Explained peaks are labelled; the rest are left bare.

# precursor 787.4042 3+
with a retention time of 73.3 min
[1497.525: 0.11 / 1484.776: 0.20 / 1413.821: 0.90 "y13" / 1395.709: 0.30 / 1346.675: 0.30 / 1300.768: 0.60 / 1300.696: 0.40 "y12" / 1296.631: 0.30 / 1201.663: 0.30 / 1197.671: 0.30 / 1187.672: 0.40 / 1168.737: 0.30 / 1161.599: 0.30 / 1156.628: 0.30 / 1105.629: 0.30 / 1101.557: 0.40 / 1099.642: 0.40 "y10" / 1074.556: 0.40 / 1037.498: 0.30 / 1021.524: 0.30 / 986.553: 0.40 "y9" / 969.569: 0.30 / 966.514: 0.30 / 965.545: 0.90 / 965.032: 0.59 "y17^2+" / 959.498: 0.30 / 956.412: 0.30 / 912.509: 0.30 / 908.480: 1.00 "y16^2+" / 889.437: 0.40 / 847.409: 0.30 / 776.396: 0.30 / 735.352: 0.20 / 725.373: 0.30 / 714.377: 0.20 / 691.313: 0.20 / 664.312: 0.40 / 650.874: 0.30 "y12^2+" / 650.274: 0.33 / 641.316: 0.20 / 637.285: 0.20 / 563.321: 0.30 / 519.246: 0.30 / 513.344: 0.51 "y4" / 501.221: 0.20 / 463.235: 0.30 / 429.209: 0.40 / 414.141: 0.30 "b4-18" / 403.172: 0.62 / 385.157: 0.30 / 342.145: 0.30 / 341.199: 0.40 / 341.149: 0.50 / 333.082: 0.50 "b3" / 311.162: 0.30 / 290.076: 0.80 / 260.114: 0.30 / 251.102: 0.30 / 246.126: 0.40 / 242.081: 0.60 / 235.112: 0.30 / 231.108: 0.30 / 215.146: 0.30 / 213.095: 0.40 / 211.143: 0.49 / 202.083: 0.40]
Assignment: DGC(+57.02)VLC(+57.02)ELINSLSSGNKPIRK
Confidence: fairly confident, 90%
Molecular formula: C98H170N30O33S2; Calculated mass: 2359.1988 Da; Precursor error: -3.4 ppm; Matched intensity: 22%; Neutral mass: 2359.191 Da

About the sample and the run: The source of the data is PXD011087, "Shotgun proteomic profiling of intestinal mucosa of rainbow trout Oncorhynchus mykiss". The analysed material came from Oncorhynchus mykiss. Experimental condition: material: posterior intestinal mucosa; treatment: Yersinia ruckeri biotype 1 (CSF007-82) bath exposure; time: 3 days post exposure; extract: FASP tryptic digest. Protein digestion was performed with trypsin. For these measurements the instrument was TripleTOF 5600.